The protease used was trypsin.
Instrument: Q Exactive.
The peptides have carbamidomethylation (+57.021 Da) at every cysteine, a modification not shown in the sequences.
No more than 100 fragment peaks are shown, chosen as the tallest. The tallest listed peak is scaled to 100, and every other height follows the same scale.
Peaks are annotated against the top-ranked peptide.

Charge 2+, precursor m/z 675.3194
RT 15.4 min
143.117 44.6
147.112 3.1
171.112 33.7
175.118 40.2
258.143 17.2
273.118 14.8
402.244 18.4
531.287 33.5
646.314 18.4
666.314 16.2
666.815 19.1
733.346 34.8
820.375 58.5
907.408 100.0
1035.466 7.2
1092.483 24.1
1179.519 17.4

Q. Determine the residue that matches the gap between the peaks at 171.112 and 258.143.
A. Taking the difference yields 87.031, in agreement with serine (S), residue mass 87.032.

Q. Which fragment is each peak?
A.
ion	m/z
y1 +R	175.118
y4 +GAV	402.244
y5 +E	531.287
y6 +D	646.314
y7 +S	733.346
y8 +S	820.375
y9 +S	907.408
y10 +Q	1035.466
y11 +G	1092.483
y12 +S	1179.519
b2 +GL	171.112
b3 +S	258.143
a2	143.117
prec-H2O 2+	666.314
int. SGQ	273.118
prec-H2O 2+ 13C	666.815

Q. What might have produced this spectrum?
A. GLSGQSSSDEGAVR
Certainty: 99%

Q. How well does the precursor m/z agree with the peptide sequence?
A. A theoretical m/z of 675.3182 puts the error at +1.7 ppm.